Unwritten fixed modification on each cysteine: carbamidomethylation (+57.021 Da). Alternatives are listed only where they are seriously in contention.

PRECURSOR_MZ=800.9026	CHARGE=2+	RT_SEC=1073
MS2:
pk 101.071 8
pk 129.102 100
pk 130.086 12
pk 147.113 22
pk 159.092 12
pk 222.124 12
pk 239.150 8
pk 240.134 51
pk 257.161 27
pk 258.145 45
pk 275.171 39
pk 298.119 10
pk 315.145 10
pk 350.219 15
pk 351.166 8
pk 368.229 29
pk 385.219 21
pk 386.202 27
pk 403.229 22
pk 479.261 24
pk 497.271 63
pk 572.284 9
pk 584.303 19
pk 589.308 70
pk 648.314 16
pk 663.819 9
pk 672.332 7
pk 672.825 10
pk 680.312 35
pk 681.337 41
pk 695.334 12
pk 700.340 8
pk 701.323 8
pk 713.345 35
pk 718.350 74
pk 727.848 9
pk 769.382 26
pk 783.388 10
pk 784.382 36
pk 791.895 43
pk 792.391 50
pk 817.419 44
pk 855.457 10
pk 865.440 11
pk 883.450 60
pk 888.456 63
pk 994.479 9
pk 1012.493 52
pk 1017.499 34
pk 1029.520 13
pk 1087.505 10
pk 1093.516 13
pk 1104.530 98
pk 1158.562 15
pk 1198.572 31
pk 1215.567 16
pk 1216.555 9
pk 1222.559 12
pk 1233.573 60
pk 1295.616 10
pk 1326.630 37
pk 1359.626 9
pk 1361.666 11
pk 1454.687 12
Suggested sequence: (pyro)-QKKESEAVEWQQK (0.99)
PTMs: cyclisation to pyroglutamate on the N-terminus | Elemental formula: C70H109N19O24 | Precursor mass error: +0.8 ppm | Matched intensity: 89% | Cleavages seen: 11 of 12 | Protein match: Moesin (MSN, P26038) | Neutral mass: 1599.791 Da | Stretches of unproven order: Q1-K2
Peak assignments:
129.102 → y1-18
1104.530 → y9
718.350 → y5
589.308 → y4
497.271 → b4
888.456 → y7
883.450 → b8
1233.573 → y10
1012.493 → b9
240.134 → b2
792.391 → parent-17^2
258.145 → y2-17
817.419 → y6
791.895 → parent-18^2
681.337 → y11^2
275.171 → y2
1326.630 → b11
784.382 → b7
713.345 → b6
1017.499 → y8
1198.572 → b10
368.229 → b3
386.202 → y3-17
257.161 → y2-18
479.261 → b4-18
403.229 → y3
147.113 → y1
385.219 → y3-18
584.303 → b5
1215.567 → y10-18
350.219 → b3-18
1454.687 → b12
695.334 → b6-18
222.124 → b2-18
159.092 → immonium W
130.086 → y1-17
865.440 → b8-18
1361.666 → y11
315.145 → int WQ
1087.505 → y9-17
672.825 → y11-17^2
855.457 → a8
727.848 → b12^2
1216.555 → y10-17
994.479 → b9-18
663.819 → b11^2
572.284 → y4-17
101.071 → immonium Q
701.323 → y5-17
700.340 → y5-18
672.332 → y11-18^2

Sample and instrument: Sample from Homo sapiens. Sample conditions: material: right atrium biopsy; clinical group: mitral valve regurgitation; fraction: 1. The enzyme used for digestion was trypsin. These are HCD spectra acquired on Q Exactive.